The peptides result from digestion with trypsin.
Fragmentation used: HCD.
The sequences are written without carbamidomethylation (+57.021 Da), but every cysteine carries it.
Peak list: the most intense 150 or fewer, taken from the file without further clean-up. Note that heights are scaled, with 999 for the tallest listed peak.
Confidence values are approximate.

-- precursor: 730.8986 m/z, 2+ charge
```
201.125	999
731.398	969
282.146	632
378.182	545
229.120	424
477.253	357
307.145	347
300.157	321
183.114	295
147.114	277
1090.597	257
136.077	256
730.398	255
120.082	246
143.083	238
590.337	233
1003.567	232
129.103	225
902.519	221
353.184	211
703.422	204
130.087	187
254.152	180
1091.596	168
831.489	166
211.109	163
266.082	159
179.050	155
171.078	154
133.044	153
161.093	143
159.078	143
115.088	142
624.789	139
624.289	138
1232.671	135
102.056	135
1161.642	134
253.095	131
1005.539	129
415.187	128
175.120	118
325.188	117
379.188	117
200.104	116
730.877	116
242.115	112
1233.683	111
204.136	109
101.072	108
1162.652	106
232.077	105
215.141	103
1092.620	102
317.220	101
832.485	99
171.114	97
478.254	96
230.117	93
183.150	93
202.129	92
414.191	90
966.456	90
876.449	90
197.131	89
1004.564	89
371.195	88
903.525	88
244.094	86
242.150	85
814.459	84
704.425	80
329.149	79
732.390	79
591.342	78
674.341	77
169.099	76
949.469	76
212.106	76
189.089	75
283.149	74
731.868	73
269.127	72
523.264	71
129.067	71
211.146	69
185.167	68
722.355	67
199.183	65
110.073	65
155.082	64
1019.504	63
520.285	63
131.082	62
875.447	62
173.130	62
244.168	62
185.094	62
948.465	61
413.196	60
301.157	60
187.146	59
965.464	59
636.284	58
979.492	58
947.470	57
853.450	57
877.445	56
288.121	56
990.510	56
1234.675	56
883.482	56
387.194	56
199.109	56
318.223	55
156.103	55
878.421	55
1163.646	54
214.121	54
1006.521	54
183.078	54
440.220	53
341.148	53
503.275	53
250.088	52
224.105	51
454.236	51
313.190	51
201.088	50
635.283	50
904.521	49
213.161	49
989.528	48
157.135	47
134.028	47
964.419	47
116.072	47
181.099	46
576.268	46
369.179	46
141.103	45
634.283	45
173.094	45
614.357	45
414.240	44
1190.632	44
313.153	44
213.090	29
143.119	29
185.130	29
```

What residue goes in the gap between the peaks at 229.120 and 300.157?
The separation is 71.037, consistent with alanine (A) at residue mass 71.037.

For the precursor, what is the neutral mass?
Mass (neutral) 1459.783 Da, computed as (m/z − 1.00728) × 2.

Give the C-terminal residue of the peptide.
Lysine, written K.

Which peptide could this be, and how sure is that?
Q[Deamidated]VAASTAQLLVACK 0.99

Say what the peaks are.
201.125 [a2]; 282.146 [b3-H2O]; 378.182 [y3]; 229.120 [b2]; 477.253 [y4]; 307.145 [y2]; 300.157 [b3]; 147.114 [y1]; 1090.597 [y10]; 143.083 [int AA]; 590.337 [y5]; 1003.567 [y9]; 129.103 [y1-H2O]; 902.519 [y8]; 353.184 [b4-H2O]; 703.422 [y6]; 130.087 [y1-NH3]; 1091.596 [y10 13C]; 831.489 [y7]; 211.109 [b2-H2O]; 171.078 [int ST-H2O]; 133.044 [immonium C(cam)]; 161.093 [int ST-CO]; 159.078 [int AS]; 115.088 [int AA-CO]; 1232.671 [y12]; 102.056 [a1]; 1161.642 [y11]; 379.188 [y3 13C]; 200.104 [int AQ]; 1233.683 [y12 13C]; 101.072 [immonium Q]; 1162.652 [y11 13C]; 232.077 [int AC]; 171.114 [int VA]; 478.254 [y4 13C]; 230.117 [int AAS]; 202.129 [a2 13C]; 1004.564 [y9 13C]; 371.195 [b4]; 903.525 [y8 13C]; 242.150 [int QL]; 814.459 [y7-NH3]; 704.425 [y6 13C]; 591.342 [y5 13C]; 212.106 [int AAS-H2O]; 189.089 [int ST]; 283.149 [b3-H2O 13C]; 185.167 [int LV-CO]; 155.082 [int TA-H2O]; 131.082 [int AS-CO]; 853.450 [b9-H2O]; 1163.646 [y11 13C2]; 440.220 [b5-H2O]; 313.190 [int AQL]; 904.521 [y8 13C2]; 213.161 [int LV]; 173.094 [int TA]; 414.240 [int TAQL]; 143.119 [int VA-CO]